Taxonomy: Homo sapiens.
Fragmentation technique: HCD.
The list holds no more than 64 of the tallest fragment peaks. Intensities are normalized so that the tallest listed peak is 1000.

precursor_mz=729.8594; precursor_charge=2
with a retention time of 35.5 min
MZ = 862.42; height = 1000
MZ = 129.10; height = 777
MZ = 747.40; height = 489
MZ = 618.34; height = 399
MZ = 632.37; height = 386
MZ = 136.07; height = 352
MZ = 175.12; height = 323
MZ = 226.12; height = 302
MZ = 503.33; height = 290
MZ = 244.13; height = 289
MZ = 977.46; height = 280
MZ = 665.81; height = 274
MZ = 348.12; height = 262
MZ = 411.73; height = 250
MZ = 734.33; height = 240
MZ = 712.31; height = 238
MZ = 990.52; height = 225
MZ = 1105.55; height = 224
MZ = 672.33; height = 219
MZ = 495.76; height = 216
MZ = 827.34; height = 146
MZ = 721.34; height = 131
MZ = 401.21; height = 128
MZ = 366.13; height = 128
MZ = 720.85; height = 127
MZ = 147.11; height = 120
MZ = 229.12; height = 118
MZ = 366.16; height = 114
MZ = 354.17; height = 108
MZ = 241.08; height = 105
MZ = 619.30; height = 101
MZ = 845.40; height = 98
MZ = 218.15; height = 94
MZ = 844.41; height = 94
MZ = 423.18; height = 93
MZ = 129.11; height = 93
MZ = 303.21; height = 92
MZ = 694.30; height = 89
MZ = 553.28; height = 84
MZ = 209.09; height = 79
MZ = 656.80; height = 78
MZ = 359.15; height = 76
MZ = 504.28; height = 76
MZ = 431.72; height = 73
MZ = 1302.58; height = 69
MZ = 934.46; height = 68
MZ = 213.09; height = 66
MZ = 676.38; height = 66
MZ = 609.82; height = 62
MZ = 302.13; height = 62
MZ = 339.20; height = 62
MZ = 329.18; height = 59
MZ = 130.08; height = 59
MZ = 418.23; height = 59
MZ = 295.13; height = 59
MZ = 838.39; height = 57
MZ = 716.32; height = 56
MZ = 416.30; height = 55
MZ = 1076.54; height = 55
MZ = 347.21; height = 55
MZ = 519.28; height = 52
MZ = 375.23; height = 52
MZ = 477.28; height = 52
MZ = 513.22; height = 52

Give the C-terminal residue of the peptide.
Lysine, i.e. K.

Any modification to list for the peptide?
Yes. The peptide carries the following: cyclisation to pyroglutamate on the N-terminus.

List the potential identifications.
(pyro)-QELDKDDESLRK (prob. 99%)

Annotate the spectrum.
129.10 (y1-H2O), 130.08 (y1-NH3), 147.11 (y1), 213.09 (a2), 229.12 (LD internal), 241.08 (b2), 244.13 (DK internal), 303.21 (y2), 354.17 (b3), 359.15 (DKD internal), 416.30 (y3), 431.72 (y7++), 495.76 (y8++), 503.33 (y4), 553.28 (y9++), 609.82 (y10++), 632.37 (y5), 656.80 (b11++), 694.30 (b6-H2O), 712.31 (b6), 720.85 (prec-H2O++), 721.34 (prec-NH3++), 747.40 (y6), 827.34 (b7), 844.41 (y7-H2O), 845.40 (y7-NH3), 862.42 (y7), 990.52 (y8), 1105.55 (y9)